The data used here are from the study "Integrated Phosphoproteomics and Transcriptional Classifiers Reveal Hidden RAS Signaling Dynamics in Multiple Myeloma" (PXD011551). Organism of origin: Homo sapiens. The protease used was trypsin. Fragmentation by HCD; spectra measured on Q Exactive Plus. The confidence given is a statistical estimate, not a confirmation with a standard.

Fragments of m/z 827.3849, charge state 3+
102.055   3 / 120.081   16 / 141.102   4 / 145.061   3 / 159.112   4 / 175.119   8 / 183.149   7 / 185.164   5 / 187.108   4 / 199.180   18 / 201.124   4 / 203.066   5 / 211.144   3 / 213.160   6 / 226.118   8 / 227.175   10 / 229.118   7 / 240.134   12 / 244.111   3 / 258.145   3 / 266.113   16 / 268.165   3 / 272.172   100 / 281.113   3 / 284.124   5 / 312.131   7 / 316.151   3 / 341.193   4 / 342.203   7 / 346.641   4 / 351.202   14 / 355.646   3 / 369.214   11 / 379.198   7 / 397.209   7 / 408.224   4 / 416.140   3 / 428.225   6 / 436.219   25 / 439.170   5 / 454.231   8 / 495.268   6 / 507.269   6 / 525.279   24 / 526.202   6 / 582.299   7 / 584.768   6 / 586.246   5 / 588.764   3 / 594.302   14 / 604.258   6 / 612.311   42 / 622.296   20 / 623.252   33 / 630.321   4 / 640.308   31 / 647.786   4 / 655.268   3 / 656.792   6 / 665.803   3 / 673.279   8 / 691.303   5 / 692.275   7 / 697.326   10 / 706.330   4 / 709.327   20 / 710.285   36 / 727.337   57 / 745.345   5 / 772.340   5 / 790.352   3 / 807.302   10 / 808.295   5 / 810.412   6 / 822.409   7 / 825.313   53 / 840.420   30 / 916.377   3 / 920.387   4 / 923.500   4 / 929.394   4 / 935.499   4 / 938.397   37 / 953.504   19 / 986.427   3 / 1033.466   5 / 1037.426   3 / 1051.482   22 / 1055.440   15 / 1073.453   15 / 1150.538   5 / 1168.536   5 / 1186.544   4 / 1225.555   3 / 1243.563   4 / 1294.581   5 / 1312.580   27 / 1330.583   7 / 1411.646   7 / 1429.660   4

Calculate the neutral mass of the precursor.
Taking the proton mass 1.00728 off the m/z and then multiplying by 3 gives 2479.133 Da.

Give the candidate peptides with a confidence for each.
EGPLGWSSDGSLGSVLLDSPSS(+79.97)PR, confident, 98%

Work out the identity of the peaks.
102.055 (a(1)), 145.061 (GS internal), 159.112 (SV-CO internal), 175.119 (y(1)), 183.149 (PL-CO internal), 185.164 (VL-CO internal), 187.108 (SV internal), 199.180 (LL-CO internal), 201.124 (SL internal), 203.066 (SD internal), 211.144 (PL internal), 213.160 (VL internal), 227.175 (LL internal), 229.118 (LD internal), 240.134 (GSL-H2O internal), 258.145 (GSL internal), 266.113 (b(3)-H2O), 268.165 (GPL internal), 272.172 (y(2)), 284.124 (b(3)), 312.131 (y(5)++), 316.151 (LDS internal), 341.193 (y(3)-H3PO4), 342.203 (LLD internal), 346.641 (y(6)-H2O++), 355.646 (y(6)++), 369.214 (a(4)), 379.198 (b(4)-H2O), 397.209 (b(4)), 428.225 (y(4)-H3PO4), 436.219 (b(5)-H2O), 439.170 (y(3)), 454.231 (b(5)), 525.279 (y(5)-H3PO4), 526.202 (y(4)), 612.311 (y(6)-H3PO4), 622.296 (b(6)-H2O), 623.252 (y(5)), 640.308 (b(6)), 692.275 (y(6)-H2O), 709.327 (b(7)-H2O), 710.285 (y(6)), 727.337 (b(7)), 807.302 (y(7)-H2O), 808.295 (y(7)-NH3), 825.313 (y(7)), 840.420 (y(8)-H3PO4), 920.387 (y(8)-H2O), 929.394 (b(9)), 938.397 (y(8)), 953.504 (y(9)-H3PO4), 986.427 (b(10)), 1033.466 (y(9)-H2O), 1051.482 (y(9)), 1055.440 (b(11)-H2O), 1073.453 (b(11)), 1150.538 (y(10)), 1168.536 (b(12)-H2O), 1186.544 (b(12)), 1225.555 (b(13)-H2O), 1243.563 (b(13)), 1312.580 (b(14)-H2O), 1330.583 (b(14)), 1411.646 (b(15)-H2O), 1429.660 (b(15))